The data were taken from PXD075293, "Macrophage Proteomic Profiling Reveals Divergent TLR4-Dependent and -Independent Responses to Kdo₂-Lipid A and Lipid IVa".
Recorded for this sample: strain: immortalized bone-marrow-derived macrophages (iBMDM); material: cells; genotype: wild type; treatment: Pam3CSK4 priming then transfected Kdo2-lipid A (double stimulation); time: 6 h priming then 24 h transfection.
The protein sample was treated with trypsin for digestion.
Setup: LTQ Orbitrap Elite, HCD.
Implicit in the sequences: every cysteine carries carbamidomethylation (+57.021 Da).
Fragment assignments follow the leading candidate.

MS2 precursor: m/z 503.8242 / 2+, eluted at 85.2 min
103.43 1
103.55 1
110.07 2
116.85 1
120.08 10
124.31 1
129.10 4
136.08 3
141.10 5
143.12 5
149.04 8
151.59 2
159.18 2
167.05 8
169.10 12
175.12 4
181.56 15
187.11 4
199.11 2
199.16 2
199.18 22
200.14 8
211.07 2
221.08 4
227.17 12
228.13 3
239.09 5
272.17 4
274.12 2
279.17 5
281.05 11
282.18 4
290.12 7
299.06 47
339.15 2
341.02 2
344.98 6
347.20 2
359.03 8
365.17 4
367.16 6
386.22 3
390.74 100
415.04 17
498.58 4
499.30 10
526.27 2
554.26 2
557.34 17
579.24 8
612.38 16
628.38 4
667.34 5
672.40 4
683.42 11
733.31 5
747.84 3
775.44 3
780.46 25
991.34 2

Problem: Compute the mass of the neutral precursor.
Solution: A neutral mass of 1005.634 Da follows from (m/z − 1.00728) × 2.

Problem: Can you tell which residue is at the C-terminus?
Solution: Residue: arginine (R).

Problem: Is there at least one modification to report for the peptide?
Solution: No, none.

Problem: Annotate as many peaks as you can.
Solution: {"y7++": 390.74, "a2": 199.18, "y5": 612.38, "b2": 227.17, "internal PA": 169.10, "y6": 683.42, "y4": 499.30, "internal LN-CO": 200.14, "internal PA-CO": 141.10, "y2": 272.17, "internal LPA": 282.18, "y1": 175.12, "internal LN": 228.13, "y3": 386.22}

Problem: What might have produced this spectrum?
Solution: LLPAILNPR
Confidence in the match: secure, 99%

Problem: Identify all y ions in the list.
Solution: y1, y2, y3, y4, y5, y6 and y7.